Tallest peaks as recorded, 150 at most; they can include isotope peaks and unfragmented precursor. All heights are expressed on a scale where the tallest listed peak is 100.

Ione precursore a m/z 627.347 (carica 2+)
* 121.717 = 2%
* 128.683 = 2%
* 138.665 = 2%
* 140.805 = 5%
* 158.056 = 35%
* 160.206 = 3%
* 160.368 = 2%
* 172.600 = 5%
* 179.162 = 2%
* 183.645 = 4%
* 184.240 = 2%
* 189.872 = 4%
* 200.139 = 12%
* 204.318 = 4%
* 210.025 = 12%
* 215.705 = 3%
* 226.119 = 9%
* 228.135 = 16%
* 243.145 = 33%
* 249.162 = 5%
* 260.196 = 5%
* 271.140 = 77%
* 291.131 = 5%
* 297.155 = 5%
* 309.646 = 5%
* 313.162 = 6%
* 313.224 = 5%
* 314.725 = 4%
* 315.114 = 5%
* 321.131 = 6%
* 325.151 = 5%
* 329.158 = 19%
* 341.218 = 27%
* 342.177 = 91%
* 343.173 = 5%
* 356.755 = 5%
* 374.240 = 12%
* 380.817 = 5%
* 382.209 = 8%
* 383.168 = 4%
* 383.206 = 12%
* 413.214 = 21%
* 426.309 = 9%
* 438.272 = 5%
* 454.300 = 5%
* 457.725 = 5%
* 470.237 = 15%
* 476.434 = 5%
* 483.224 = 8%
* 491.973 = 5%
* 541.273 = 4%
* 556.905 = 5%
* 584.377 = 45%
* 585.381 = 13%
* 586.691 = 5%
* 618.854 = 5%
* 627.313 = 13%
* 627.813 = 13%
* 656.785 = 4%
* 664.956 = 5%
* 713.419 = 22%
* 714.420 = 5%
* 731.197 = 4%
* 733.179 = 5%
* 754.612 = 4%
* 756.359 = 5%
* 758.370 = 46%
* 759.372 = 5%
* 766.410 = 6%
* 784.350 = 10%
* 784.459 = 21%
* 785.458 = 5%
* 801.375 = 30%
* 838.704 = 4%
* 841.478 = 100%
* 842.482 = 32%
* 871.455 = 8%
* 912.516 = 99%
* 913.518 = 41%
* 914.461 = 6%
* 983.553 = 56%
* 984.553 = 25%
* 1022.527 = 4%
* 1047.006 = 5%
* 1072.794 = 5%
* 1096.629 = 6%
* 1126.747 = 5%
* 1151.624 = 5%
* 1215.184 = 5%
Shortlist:
1) [Carbamyl]-NIAAGAEPINLK (90%)
Calculated monoisotopic mass: 1252.6776 Da
Bond coverage: 9 of 11
From protein: Chaperonin GroEL (groEL, Q3ZYW8)
Residues whose order the peaks leave open: P8-I9, L11-K12
Ion assignments:
y8	841.478
y9	912.516
b3	342.177
b2	271.140
y10	983.553
y5	584.377
y9 M+1	913.518
b1	158.056
a2	243.145
y8 M+1	842.482
INL internal	341.218
y10 M+1	984.553
y6	713.419
b4	413.214
y7	784.459
IN internal	228.135
b5	470.237
y5 M+1	585.381
y3	374.240
IN-28 internal	200.139
y11	1096.629
y6 M+1	714.420
y7 M+1	785.458
b3-17	325.151
PINL internal	438.272
y2	260.196
b6	541.273

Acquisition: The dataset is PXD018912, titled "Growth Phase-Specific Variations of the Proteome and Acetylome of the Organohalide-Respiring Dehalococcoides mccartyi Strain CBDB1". The specimen is from Dehalococcoides mccartyi CBDB1. Digestion enzyme: trypsin.